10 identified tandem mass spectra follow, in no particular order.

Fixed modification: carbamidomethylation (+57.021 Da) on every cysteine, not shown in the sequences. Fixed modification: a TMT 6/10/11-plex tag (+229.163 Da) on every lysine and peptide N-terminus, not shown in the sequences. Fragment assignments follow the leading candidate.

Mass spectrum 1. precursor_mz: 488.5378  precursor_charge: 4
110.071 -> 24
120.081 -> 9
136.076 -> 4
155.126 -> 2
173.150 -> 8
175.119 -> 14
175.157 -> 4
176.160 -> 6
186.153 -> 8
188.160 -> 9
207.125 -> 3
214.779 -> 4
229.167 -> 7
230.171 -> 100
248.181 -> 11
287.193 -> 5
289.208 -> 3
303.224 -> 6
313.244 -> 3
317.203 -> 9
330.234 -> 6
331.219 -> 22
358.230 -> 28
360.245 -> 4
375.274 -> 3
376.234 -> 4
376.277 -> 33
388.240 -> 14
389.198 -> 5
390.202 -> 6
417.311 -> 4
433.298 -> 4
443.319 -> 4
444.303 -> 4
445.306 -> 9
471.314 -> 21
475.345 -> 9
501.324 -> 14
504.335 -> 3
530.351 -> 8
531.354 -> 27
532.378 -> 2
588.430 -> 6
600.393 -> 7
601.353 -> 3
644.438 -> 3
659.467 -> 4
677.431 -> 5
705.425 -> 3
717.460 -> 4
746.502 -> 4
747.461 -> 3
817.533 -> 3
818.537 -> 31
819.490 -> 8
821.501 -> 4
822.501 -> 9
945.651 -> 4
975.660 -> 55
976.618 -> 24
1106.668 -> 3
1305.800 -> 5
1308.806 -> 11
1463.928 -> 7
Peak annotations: 175.119 = y1, 532.378 = y2, 358.230 = b1, 471.314 = b2, 705.425 = b4, 330.234 = a1, 443.319 = a2, 677.431 = a4, 110.071 = imm(H), 120.081 = imm(F), 230.171 = whole tag
What it could be:
- QLPHFTSEHIKR (0.90)

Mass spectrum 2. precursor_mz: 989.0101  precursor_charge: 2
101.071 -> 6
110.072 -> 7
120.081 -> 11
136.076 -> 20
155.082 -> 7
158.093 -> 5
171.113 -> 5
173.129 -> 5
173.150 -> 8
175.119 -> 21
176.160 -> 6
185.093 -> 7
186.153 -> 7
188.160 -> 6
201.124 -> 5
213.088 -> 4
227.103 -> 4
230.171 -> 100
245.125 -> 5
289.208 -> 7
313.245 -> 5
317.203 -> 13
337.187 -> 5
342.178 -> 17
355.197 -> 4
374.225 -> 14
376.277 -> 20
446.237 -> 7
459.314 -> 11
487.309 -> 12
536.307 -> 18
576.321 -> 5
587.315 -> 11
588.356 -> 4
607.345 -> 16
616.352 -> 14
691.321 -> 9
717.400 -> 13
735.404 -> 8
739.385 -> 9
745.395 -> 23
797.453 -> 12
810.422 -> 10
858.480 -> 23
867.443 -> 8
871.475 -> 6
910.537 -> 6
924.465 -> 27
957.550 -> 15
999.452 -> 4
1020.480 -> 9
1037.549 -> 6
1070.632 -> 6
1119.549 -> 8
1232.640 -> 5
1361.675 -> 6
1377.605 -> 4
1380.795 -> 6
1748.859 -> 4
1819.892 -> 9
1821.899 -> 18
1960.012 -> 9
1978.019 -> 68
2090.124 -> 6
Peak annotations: 175.119 = y1, 446.237 = y4, 691.321 = y6, 1020.480 = y9, 1119.549 = y10, 1232.640 = y11, 1361.675 = y12, 317.203 = b1, 374.225 = b2, 487.309 = b3, 616.352 = b4, 745.395 = b5, 858.480 = b6, 957.550 = b7, 1070.632 = b8, 158.093 = y1-NH3, 245.125 = y2-NH3, 342.178 = y3-NH3, 289.208 = a1, 459.314 = a3, 588.356 = a4, 717.400 = a5, 230.171 = whole tag
What it could be:
- SGLEELVLSEMNSPSR (0.99)

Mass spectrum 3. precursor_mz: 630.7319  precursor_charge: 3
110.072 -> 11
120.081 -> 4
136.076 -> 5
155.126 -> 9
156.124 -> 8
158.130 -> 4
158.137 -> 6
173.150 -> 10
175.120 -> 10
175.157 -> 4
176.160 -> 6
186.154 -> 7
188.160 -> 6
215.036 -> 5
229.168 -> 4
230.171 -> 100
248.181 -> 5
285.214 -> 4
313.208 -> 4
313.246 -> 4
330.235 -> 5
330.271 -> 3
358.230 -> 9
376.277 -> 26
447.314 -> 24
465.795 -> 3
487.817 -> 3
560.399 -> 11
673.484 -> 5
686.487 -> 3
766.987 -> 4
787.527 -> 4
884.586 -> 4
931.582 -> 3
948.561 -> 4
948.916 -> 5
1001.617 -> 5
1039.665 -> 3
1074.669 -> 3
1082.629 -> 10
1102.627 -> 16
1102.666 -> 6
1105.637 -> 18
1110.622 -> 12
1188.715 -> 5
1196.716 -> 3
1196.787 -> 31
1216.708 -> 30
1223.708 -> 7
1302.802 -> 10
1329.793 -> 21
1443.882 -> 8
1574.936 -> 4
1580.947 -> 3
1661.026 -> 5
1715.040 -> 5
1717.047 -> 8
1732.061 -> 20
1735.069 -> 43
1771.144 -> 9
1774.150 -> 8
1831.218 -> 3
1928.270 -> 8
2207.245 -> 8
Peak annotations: 376.277 = y1, 447.314 = y2, 560.399 = y3, 673.484 = y4, 1443.882 = b9, 230.171 = whole tag
What it could be:
- VKSMANQLLAK (0.90)

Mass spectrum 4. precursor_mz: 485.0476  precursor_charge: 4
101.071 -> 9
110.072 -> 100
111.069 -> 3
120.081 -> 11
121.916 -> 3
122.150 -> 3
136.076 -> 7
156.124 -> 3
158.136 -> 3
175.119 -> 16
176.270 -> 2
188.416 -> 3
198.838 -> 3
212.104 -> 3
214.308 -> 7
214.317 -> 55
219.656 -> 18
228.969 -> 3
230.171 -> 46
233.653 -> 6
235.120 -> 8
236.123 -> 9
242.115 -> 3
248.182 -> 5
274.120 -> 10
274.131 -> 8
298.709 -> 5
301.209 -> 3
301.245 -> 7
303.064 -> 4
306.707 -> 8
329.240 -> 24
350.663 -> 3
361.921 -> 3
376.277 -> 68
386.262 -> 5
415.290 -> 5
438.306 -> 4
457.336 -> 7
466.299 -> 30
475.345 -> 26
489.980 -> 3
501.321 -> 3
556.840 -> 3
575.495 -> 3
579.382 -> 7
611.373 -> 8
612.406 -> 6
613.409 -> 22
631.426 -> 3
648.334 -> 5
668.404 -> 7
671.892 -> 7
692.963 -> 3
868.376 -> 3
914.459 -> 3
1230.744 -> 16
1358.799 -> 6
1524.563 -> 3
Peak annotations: 175.119 = y1, 501.321 = y6++, 1230.744 = y8, 1358.799 = y9, 329.240 = b1, 466.299 = b2, 233.653 = b2++, 579.382 = b3, 556.840 = y7-NH3++, 301.245 = a1, 438.306 = a2, 101.071 = imm(Q), 110.072 = imm(H), 230.171 = whole tag
What it could be:
- VHLQTQQEVKLR (0.99)

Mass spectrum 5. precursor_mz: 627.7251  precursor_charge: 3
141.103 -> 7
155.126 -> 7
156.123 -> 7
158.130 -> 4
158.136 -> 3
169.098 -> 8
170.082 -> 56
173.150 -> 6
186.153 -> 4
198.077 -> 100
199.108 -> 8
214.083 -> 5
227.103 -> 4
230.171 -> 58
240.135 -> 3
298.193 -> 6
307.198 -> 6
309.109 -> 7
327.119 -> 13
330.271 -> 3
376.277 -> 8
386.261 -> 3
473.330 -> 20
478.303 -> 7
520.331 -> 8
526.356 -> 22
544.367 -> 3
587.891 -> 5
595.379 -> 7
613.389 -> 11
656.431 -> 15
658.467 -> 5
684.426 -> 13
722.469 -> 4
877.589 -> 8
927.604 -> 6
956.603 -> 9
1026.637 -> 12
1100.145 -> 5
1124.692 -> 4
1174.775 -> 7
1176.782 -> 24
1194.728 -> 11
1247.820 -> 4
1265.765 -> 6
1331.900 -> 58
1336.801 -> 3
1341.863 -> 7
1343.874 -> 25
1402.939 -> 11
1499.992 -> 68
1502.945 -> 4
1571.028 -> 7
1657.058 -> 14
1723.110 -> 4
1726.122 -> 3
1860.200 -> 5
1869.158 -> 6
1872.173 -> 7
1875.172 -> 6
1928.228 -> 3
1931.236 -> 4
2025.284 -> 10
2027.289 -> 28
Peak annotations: 376.277 = y1, 473.330 = y2, 544.367 = y3, 658.467 = b2, 478.303 = b5++, 1026.637 = b6, 1194.728 = b8, 1265.765 = b9, 1336.801 = b10, 526.356 = y3-H2O, 230.171 = whole tag
What it could be:
- AKPAEAPAAAAPK selected as M+1 (0.90)

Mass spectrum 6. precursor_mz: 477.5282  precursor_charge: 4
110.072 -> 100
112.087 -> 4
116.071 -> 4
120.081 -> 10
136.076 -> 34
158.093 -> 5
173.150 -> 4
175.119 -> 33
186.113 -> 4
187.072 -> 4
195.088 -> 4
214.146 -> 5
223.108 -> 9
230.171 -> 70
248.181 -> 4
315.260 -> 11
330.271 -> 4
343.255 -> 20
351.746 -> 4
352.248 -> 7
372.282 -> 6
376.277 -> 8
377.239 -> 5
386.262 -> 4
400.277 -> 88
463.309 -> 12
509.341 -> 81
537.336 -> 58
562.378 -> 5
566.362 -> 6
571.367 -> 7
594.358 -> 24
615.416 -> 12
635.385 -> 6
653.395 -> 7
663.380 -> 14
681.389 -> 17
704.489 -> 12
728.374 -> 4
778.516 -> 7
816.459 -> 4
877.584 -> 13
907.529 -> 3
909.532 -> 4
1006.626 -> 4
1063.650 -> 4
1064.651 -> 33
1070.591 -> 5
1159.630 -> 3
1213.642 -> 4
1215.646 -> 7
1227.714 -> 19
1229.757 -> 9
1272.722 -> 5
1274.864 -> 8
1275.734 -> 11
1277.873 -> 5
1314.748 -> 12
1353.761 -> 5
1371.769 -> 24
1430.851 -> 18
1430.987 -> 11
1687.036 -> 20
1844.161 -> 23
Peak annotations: 175.119 = y1, 778.516 = y4, 877.584 = y5, 1006.626 = y6, 1063.650 = y7, 343.255 = b1, 400.277 = b2, 537.336 = b3, 594.358 = b4, 681.389 = b5, 158.093 = y1-NH3, 663.380 = b5-H2O, 315.260 = a1, 372.282 = a2, 509.341 = a3, 566.362 = a4, 653.395 = a5, 187.072 = int. GE, 195.088 = int. GH, 110.072 = imm(H), 112.087 = imm(R-NH3), 120.081 = imm(F), 136.076 = imm(Y), 230.171 = whole tag
What it could be:
- LGHGSYGEVFKVR (0.99)

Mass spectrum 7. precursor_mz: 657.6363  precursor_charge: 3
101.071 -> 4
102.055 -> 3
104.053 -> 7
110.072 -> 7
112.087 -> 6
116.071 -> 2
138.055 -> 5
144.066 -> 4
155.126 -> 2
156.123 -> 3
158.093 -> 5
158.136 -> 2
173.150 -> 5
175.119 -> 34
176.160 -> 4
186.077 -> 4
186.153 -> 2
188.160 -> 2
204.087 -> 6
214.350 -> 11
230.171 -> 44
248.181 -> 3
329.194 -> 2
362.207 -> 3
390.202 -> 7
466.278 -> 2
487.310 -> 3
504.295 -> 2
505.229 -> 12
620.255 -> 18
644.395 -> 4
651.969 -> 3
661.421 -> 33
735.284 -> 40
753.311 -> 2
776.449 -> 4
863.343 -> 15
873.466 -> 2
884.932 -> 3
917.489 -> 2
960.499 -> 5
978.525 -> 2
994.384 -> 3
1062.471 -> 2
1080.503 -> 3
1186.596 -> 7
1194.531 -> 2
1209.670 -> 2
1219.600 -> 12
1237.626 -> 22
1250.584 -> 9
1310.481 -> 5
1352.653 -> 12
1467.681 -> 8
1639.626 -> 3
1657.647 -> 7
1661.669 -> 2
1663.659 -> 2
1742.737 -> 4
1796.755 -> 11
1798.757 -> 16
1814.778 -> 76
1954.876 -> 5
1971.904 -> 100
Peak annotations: 175.119 = y1, 661.421 = y3, 776.449 = y4, 390.202 = b1, 505.229 = b2, 620.255 = b3, 735.284 = b4, 863.343 = b5, 994.384 = b6, 1310.481 = b9, 158.093 = y1-NH3, 644.395 = y3-NH3, 873.466 = y5-NH3, 960.499 = y6-NH3, 1219.600 = y8-NH3, 362.207 = a1, 651.969 = parent-NH3+++, 101.071 = imm(Q), 102.055 = imm(E), 104.053 = imm(M), 112.087 = imm(R-NH3), 230.171 = whole tag
What it could be:
- CDDDQMSNDKER (0.99)

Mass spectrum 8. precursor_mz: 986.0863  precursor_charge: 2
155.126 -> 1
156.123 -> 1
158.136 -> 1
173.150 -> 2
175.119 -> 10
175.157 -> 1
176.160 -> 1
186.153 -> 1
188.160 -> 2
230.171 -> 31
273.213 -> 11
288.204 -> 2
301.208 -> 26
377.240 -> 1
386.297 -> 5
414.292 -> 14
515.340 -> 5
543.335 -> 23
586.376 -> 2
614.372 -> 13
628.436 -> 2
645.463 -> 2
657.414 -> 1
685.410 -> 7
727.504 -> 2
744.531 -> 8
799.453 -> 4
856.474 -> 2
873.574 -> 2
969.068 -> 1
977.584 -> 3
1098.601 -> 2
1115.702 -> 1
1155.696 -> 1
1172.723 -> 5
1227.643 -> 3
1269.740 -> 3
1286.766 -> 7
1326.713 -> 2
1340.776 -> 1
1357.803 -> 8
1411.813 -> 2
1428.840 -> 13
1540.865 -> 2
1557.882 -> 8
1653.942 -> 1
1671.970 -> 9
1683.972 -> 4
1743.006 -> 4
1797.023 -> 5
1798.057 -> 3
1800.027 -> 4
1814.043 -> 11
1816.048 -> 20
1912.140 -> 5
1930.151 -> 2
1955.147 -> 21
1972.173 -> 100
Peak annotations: 175.119 = y1, 288.204 = y2, 645.463 = y3, 744.531 = y4, 873.574 = y5, 1115.702 = y7, 1172.723 = y8, 1286.766 = y9, 1357.803 = y10, 1428.840 = y11, 1557.882 = y12, 301.208 = b1, 414.292 = b2, 543.335 = b3, 614.372 = b4, 685.410 = b5, 799.453 = b6, 856.474 = b7, 1098.601 = b9, 1227.643 = b10, 1326.713 = b11, 1683.972 = b12, 628.436 = y3-NH3, 727.504 = y4-NH3, 1155.696 = y8-NH3, 1269.740 = y9-NH3, 1340.776 = y10-NH3, 1411.813 = y11-NH3, 1540.865 = y12-NH3, 1653.942 = y13-NH3, 273.213 = a1, 386.297 = a2, 515.340 = a3, 586.376 = a4, 657.414 = a5, 230.171 = whole tag
What it could be:
- ALEAANGELEVKIR (0.99)

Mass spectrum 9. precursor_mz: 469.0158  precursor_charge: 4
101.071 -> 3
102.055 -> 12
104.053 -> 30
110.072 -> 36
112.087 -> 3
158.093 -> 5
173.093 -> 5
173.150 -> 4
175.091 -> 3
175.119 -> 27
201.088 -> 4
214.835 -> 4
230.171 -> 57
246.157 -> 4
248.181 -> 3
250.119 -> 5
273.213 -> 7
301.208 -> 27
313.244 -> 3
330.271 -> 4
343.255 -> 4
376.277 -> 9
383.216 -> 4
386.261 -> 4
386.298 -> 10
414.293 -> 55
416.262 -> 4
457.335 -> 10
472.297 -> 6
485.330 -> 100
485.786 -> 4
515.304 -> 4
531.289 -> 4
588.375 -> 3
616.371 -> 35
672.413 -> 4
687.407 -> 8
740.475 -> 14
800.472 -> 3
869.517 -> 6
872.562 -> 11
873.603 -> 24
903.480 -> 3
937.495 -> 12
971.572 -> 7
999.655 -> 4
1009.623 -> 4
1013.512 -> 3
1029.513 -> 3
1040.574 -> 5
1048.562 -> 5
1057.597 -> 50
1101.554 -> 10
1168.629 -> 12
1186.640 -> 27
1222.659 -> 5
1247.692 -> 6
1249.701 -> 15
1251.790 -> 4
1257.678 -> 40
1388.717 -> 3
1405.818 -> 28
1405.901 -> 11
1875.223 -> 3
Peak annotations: 175.119 = y1, 246.157 = y2, 383.216 = y3, 740.475 = y4, 869.517 = y5, 485.786 = y6++, 1057.597 = y7, 1186.640 = y8, 1257.678 = y9, 1388.717 = y10, 301.208 = b1, 414.293 = b2, 485.330 = b3, 616.371 = b4, 687.407 = b5, 903.480 = b7, 158.093 = y1-NH3, 1040.574 = y7-NH3, 1168.629 = y8-H2O, 273.213 = a1, 386.298 = a2, 457.335 = a3, 588.375 = a4, 173.093 = int. AE-CO, 201.088 = int. AE, 102.055 = imm(E), 104.053 = imm(M), 110.072 = imm(H), 112.087 = imm(R-NH3), 230.171 = whole tag
What it could be:
- ALAMAESTEKHAR (0.99)

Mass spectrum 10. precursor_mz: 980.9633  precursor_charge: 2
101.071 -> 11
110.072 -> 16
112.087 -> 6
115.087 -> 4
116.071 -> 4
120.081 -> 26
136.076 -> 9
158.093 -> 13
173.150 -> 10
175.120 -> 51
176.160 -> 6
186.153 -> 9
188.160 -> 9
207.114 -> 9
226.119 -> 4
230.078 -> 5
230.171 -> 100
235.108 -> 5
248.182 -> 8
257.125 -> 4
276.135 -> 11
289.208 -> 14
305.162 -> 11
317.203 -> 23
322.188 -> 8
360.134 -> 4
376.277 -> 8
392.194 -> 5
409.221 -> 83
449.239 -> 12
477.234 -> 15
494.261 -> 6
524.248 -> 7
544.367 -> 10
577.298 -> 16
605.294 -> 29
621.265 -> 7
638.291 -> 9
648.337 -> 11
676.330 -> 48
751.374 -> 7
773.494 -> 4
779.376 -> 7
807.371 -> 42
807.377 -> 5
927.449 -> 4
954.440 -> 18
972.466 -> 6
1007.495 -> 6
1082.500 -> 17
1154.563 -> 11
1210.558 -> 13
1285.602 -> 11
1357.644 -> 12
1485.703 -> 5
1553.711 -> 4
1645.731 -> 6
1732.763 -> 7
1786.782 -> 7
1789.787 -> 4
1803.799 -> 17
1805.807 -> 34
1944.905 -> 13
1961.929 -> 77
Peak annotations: 175.120 = y1, 322.188 = y2, 409.221 = y3, 524.248 = y4, 638.291 = y5, 751.374 = y6, 1007.495 = y8, 1154.563 = y9, 1285.602 = y10, 317.203 = b1, 477.234 = b2, 605.294 = b3, 676.330 = b4, 807.371 = b5, 954.440 = b6, 1082.500 = b7, 1210.558 = b8, 158.093 = y1-NH3, 305.162 = y2-NH3, 392.194 = y3-NH3, 621.265 = y5-NH3, 289.208 = a1, 449.239 = a2, 577.298 = a3, 648.337 = a4, 779.376 = a5, 207.114 = int. SF-CO, 230.078 = int. ND, 235.108 = int. SF, 257.125 = int. QQ, 276.135 = int. FQ, 360.134 = int. CQA, 101.071 = imm(Q), 112.087 = imm(R-NH3), 120.081 = imm(F), 230.171 = whole tag
What it could be:
- SCQAMFQQINDSFR (0.99)

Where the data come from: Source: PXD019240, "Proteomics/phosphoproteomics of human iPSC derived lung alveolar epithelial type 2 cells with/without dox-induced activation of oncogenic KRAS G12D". Organism of origin: Homo sapiens. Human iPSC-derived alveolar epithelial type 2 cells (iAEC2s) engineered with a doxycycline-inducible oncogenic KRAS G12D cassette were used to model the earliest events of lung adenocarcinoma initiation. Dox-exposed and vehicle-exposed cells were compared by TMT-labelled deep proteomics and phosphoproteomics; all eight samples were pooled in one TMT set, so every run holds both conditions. Digested with trypsin. Measurements were performed with Q Exactive HF-X as the instrument. Fragment m/z values are singly charged equivalents where a charge could be assigned, and as recorded otherwise.